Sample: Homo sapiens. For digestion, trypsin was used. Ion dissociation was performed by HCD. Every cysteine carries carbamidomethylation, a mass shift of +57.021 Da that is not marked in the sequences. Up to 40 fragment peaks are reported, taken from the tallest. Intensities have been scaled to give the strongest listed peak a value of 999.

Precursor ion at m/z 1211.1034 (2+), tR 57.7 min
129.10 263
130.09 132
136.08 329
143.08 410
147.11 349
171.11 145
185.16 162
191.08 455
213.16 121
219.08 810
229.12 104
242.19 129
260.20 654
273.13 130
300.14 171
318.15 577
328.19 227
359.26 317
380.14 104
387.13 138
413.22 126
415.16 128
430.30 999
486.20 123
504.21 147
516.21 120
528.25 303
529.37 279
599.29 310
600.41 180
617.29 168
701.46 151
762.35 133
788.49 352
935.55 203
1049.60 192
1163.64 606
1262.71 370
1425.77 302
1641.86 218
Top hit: SMVLDAYSEYVNNFSTAVAVLK [very high, 99%]
Molecular formula: C109H169N25O35S
Precursor mass error: -0.5 ppm
Cleavages seen: 17 of 21
Organism: Homo sapiens
Residues whose order the peaks leave open: S1-M2, L4-A6, S8-E9
Peak assignments:
- y4, 430.30
- b2, 219.08
- y2, 260.20
- y11, 1163.64
- b3, 318.15
- a2, 191.08
- y12, 1262.71
- y8, 788.49
- y1, 147.11
- imm(Y), 136.08
- y3, 359.26
- b6-H2O, 599.29
- b5-H2O, 528.25
- y13, 1425.77
- y5, 529.37
- y1-H2O, 129.10
- VLD internal, 328.19
- y15, 1641.86
- y9, 935.55
- y10, 1049.60
- y6, 600.41
- b3-H2O, 300.14
- b6, 617.29
- VL-CO internal, 185.16
- y7, 701.46
- AV internal, 171.11
- b7-H2O, 762.35
- y1-NH3, 130.09
- y2-H2O, 242.19
- b4-H2O, 413.22
- VL internal, 213.16
- LD internal, 229.12
- YSE internal, 380.14